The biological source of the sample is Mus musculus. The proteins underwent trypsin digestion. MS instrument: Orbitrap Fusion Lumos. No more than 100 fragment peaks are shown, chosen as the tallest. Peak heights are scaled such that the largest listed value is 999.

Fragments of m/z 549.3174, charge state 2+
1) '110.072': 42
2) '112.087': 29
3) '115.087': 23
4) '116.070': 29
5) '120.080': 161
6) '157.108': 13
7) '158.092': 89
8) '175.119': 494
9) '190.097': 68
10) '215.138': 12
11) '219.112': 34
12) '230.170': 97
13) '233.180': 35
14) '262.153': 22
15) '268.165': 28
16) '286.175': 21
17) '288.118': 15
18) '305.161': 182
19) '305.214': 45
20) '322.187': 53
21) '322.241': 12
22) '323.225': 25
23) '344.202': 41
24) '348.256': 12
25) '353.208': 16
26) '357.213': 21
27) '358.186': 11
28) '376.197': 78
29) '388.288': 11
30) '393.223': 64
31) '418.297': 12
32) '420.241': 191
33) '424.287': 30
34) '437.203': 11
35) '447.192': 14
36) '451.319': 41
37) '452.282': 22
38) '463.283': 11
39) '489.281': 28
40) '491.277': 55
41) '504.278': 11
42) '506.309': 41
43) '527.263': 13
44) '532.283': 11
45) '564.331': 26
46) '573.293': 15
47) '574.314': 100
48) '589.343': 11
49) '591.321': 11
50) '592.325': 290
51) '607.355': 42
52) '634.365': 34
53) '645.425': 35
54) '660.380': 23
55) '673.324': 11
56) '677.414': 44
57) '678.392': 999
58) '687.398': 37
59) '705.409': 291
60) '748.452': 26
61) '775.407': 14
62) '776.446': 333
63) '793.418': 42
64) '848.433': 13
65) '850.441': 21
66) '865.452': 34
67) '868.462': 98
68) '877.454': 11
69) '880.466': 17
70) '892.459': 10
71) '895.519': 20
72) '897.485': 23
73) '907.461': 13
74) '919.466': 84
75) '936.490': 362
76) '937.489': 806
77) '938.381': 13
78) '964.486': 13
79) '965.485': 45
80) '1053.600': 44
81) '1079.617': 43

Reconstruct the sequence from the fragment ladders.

In neutral form, the 2+ precursor at m/z 549.3174 has a mass of 1096.620 Da.

y ladder from the C-terminus, baseline water + proton = 19.018:
y1 175.119: +156.101 = R
y2 322.187: +147.068 = F
y3 393.223: +71.036 = A
y4 506.309: +113.086 = L/I
y5 607.355: +101.046 = T
y6 678.392: +71.037 = A
Whole peptide (MH+) minus the last y ion: 419.24 = D with the terminal +304.21

b series (read from the N-terminus; start 1.007, a proton):
b1 420.241: +419.234 = D with the terminal +304.21
b2 491.277: +71.036 = A
b3 592.325: +101.048 = T
b4 705.409: +113.084 = L/I
b5 776.446: +71.037 = A
MH+ - H2O - last b ion: 303.17 = a gap that could be F + R

With a calculated mass of 1096.620 Da, [TMTpro]-DATLAFR is the matched peptide. Telling L from I takes more than these masses.

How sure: confident
Assignments: 175.119: y1, 322.187: y2, 393.223: y3, 506.309: y4, 607.355: y5, 678.392: y6, 420.241: b1, 491.277: b2, 592.325: b3, 705.409: b4, 776.446: b5, 157.108: y1-H2O, 158.092: y1-NH3, 305.161: y2-NH3, 376.197: y3-NH3, 489.281: y4-NH3, 589.343: y5-H2O, 660.380: y6-H2O, 574.314: b3-H2O, 687.398: b4-H2O, 463.283: a2, 564.331: a3, 677.414: a4, 748.452: a5, 215.138: TL internal, 219.112: AF internal, 268.165: ATL-H2O internal, 286.175: ATL internal, 357.213: ATLA internal, 112.087: R-NH3 immonium, 120.080: F immonium, 305.214: intact tag